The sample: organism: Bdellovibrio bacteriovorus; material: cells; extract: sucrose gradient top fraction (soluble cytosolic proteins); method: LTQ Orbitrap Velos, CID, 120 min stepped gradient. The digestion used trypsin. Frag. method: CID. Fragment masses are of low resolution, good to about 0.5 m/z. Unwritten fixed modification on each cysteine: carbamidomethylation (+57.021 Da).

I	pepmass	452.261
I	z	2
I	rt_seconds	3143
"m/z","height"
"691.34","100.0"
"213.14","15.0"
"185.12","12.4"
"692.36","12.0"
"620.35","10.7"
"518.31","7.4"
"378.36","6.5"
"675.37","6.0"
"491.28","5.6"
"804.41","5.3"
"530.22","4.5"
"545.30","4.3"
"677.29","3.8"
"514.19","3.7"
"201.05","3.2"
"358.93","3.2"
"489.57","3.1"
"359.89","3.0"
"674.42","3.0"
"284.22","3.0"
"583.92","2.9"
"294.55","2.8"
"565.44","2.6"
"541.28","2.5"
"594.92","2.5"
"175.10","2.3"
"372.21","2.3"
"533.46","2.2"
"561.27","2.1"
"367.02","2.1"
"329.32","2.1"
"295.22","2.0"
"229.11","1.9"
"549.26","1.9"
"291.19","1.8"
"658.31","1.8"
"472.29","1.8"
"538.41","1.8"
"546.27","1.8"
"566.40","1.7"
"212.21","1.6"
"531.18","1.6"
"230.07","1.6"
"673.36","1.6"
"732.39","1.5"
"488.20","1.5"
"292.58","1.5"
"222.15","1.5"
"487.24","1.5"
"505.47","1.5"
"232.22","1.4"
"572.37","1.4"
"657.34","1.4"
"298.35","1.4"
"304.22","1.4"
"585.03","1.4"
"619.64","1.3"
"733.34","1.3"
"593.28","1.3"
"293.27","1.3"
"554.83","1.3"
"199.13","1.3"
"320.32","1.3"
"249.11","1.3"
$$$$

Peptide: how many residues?
Residues: 9.

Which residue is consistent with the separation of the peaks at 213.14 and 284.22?
The gap is 71.08, which matches alanine (A), residue mass 71.04.

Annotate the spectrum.
* 491.28 = y5+
* 620.35 = y6+ +E
* 691.34 = y7+ +A
* 804.41 = y8+ +L
* 213.14 = b2+ +VL
* 284.22 = b3+ +A
* 674.42 = y7-NH3+
* 185.12 = a2+
* 692.36 = y7+ M+1

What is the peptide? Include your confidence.
VLAESLSGK [99%]